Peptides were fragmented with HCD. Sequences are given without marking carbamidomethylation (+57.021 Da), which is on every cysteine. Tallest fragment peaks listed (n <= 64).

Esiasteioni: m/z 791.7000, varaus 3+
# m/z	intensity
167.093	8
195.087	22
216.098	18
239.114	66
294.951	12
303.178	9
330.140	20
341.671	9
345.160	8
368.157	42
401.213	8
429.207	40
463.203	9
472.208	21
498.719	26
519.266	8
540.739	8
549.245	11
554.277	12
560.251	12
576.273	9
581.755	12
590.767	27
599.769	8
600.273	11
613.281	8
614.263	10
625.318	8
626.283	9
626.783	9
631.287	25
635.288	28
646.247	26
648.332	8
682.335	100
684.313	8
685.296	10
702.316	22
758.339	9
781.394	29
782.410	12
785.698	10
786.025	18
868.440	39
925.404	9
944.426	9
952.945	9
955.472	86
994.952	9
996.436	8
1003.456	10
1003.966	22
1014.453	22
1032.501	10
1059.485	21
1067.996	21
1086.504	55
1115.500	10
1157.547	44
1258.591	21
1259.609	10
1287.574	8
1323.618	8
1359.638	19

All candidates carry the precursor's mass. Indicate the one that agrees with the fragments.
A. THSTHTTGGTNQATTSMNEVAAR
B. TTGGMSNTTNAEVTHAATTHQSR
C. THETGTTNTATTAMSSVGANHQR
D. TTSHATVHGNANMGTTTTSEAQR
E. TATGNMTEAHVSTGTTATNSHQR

Chosen: C (THETGTTNTATTAMSSVGANHQR).

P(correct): 99%
Peak annotations:
TN internal	216.098
b2	239.114
y2	303.178
y6++	341.671
b3	368.157
b9-H2O++	463.203
b9++	472.208
b10-H2O++	498.719
b11-H2O++	549.245
y4	554.277
b12-H2O++	599.769
b12-NH3++	600.273
y5	625.318
b13-H2O++	635.288
y6	682.335
y7	781.394
parent-H2O+++	785.698
parent-NH3+++	786.025
y8	868.440
b9-H2O	925.404
y19-NH3++	944.426
y19++	952.945
y9	955.472
y20-NH3++	994.952
b10-H2O	996.436
y20++	1003.456
y20++ iso1	1003.966
b10	1014.453
y21-NH3++	1059.485
y21++	1067.996
y10	1086.504
b11	1115.500
y11	1157.547
y12	1258.591
b13	1287.574
y13	1359.638